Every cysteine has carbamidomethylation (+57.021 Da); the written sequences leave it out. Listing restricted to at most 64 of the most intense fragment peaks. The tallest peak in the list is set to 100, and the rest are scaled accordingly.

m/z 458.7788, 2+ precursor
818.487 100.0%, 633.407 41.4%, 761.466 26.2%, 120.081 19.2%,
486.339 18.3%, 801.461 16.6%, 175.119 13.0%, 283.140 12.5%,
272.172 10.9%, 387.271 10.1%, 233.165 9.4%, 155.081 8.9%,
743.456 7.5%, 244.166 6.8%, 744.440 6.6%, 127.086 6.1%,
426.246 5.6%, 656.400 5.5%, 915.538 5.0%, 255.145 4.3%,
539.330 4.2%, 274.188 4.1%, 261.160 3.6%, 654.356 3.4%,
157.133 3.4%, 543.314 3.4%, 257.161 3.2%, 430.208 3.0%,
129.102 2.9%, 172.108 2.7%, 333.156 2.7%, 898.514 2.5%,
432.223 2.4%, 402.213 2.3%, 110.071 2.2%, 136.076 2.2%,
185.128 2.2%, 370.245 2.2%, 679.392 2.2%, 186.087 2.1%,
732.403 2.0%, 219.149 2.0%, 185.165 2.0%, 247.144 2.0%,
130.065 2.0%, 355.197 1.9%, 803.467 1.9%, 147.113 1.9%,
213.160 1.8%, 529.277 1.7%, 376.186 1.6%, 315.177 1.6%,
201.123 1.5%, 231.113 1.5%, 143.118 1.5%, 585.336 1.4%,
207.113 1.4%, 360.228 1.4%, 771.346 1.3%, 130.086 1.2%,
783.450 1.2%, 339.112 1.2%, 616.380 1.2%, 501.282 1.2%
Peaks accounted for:
  147.113 y1
  244.166 y2
  543.314 y5
  656.400 y6
  803.467 y7
  261.160 b2
  129.102 y1-H2O
  130.086 y1-NH3
  355.197 y3-H2O
  233.165 a2
  120.081 Imm-F
Best hit: LFLAVEPK (0.75)
Precursor neutral mass: 915.543 Da

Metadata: Digestion was done with trypsin. Acquired on Orbitrap Exploris 480.